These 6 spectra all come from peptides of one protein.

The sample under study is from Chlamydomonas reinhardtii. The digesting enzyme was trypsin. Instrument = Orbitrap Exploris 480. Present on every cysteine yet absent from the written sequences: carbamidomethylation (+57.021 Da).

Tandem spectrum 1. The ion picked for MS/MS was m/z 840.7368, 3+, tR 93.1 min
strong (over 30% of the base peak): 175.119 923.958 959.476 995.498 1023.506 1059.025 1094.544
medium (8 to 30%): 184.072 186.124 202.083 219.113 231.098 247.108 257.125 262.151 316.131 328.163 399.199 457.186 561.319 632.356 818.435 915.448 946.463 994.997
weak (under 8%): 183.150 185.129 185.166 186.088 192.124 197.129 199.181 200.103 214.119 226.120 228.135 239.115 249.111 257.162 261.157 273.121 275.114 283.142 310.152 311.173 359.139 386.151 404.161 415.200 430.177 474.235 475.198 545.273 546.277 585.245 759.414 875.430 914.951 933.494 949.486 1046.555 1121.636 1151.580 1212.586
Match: GSGMAAGAAPPSREEFWWAMGVVR - confident, 99%
Fragment annotation:
175.12: y_1
184.07: b_3-H2O
200.10: internal-AAG
202.08: b_3
257.16: y_2-NH3
386.15: b_5-H2O
404.16: b_5
457.19: b_6-H2O
475.20: b_6
561.32: y_5
585.25: b_8-H2O
632.36: y_6
818.44: y_7
875.43: y_14++
914.95: y_15-H2O++
915.45: y_15-NH3++
923.96: y_15++
959.48: y_16++
995.00: y_17++
995.50: y_17++ iso1
1023.51: y_18++
1059.03: y_19++
1094.54: y_20++
1151.58: y_9

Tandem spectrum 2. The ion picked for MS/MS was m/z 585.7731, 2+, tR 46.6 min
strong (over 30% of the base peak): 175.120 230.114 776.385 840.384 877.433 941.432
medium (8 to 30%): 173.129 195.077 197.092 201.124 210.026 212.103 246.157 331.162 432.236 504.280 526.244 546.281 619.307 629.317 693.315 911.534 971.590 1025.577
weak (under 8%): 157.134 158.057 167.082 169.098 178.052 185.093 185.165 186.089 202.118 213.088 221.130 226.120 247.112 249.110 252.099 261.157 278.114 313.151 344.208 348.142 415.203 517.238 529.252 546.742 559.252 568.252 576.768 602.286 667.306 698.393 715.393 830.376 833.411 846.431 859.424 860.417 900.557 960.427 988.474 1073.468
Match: TQTFM(ox)NWAR - confident, 99%
Fragment annotation:
175.12: y_1
202.12: a_2
212.10: b_2-H2O
213.09: b_2-NH3
230.11: b_2
246.16: y_2
313.15: b_3-H2O
331.16: b_3
432.24: y_3
526.24: y_8-H2O++
529.25: y_4-NH3
546.28: y_4
576.77: parent-H2O++
629.32: y_5-CH4SO
693.32: y_5
776.39: y_6-CH4SO
840.38: y_6
877.43: y_7-CH4SO
941.43: y_7

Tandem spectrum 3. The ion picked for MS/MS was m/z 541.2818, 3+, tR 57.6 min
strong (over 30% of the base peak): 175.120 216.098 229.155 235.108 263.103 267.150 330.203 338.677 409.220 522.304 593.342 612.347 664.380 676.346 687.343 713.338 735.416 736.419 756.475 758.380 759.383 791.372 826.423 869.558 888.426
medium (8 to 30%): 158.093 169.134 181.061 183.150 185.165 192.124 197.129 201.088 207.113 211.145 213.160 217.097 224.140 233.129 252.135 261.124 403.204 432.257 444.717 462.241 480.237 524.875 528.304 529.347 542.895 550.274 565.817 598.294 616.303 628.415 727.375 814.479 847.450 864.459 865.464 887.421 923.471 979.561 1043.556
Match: KGGAGSASAAEAAALSFR - confident, 99%
Fragment annotation:
158.09: y_1-NH3
175.12: y_1
216.10: internal-AGS
409.22: y_3
522.30: y_4
593.34: y_5
598.29: b_8-H2O
616.30: b_8
664.38: y_6
687.34: b_9
735.42: y_7
758.38: b_10
864.46: y_8
887.42: b_11

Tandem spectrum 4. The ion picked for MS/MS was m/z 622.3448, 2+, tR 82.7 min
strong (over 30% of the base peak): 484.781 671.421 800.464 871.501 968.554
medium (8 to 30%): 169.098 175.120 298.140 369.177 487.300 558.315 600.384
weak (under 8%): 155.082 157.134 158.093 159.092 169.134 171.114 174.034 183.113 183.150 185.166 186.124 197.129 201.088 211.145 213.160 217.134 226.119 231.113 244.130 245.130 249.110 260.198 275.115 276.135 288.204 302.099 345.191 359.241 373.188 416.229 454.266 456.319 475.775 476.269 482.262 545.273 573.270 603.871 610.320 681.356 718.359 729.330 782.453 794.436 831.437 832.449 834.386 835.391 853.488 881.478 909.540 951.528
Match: AGFPAEALQALR - confident, 99%
Fragment annotation:
158.09: y_1-NH3
169.10: internal-PA
175.12: y_1
201.09: internal-AE
217.13: internal-FP-CO
245.13: internal-FP
276.14: b_3
288.20: y_2
298.14: internal-PAE
345.19: a_4
359.24: y_3
369.18: internal-PAEA
373.19: b_4
475.78: y_9-H2O++
476.27: y_9-NH3++
482.26: internal-PAEAL
484.78: y_9++
487.30: y_4
545.27: a_6
558.32: y_10++
573.27: b_6
600.38: y_5
610.32: internal-PAEALQ
671.42: y_6
782.45: y_7-H2O
800.46: y_7
853.49: y_8-H2O
871.50: y_8
951.53: y_9-NH3
968.55: y_9

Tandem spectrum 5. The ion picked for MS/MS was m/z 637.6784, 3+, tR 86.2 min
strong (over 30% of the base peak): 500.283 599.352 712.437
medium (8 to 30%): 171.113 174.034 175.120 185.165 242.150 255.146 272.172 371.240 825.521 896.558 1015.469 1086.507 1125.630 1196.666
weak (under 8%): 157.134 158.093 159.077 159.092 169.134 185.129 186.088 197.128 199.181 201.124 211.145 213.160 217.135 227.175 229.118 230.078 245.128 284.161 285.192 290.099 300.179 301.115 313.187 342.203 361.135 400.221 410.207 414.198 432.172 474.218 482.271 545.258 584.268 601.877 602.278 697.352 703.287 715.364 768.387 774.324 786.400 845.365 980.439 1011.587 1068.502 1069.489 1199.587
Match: GLAASSDIANDALIVEVPR - confident, 99%
Fragment annotation:
157.13: internal-LA-CO
158.09: y_1-NH3
159.08: internal-AS
169.13: internal-VP-CO
171.11: b_2
175.12: y_1
185.13: internal-LA
185.17: internal-IV-CO
186.09: internal-AN
197.13: internal-VP
199.18: internal-LI-CO
201.12: internal-DI-CO
213.16: internal-IV
227.18: internal-LI
229.12: internal-DI
230.08: internal-ND
242.15: b_3
255.15: y_2-NH3
272.17: y_2
285.19: a_4
290.10: internal-SSD
300.18: y_5++
301.12: internal-AND
313.19: b_4
342.20: internal-IVE
361.14: internal-ASSD
371.24: y_3
400.22: b_5
414.20: internal-DIAN
482.27: y_4-H2O
500.28: y_4
584.27: b_7-H2O
599.35: y_5
602.28: b_7
697.35: b_8-H2O
712.44: y_6
715.36: b_8
768.39: b_9-H2O
786.40: b_9
825.52: y_7
896.56: y_8
1011.59: y_9
1015.47: b_11
1068.50: b_12-H2O
1069.49: b_12-NH3
1086.51: b_12
1125.63: y_10
1196.67: y_11
1199.59: b_13

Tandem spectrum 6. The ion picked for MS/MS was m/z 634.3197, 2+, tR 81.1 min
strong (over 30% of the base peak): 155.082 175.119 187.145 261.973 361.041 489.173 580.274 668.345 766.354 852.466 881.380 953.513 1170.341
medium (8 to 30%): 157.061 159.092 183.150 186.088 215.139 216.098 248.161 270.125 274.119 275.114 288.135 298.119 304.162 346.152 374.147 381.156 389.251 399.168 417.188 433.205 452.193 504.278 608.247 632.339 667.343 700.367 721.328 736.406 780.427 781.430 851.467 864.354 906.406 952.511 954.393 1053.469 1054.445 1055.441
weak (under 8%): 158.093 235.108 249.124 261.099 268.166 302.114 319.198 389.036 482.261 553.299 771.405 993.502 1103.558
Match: EWTALYDTLR - confident, 99%
Fragment annotation:
158.09: y_1-NH3
159.09: imm(W)
175.12: y_1
288.14: a_2
298.12: b_2-H2O
389.25: y_3
399.17: b_3-H2O
504.28: y_4
667.34: y_5
780.43: y_6
851.47: y_7
952.51: y_8

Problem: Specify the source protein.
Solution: SET domain-containing protein (CHLRE_08g368700v5, A0A2K3DH51).

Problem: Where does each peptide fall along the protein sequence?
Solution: TQTFMNWAR (63-71), GLAASSDIANDALIVEVPR (91-109), EWTALYDTLR (197-206), GSGMAAGAAPPSREEFWWAMGVVR (207-230), AGFPAEALQALR (407-418), KGGAGSASAAEAAALSFR (484-501).

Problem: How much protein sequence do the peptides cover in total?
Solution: Sequence coverage: 92/517 residues, 18%.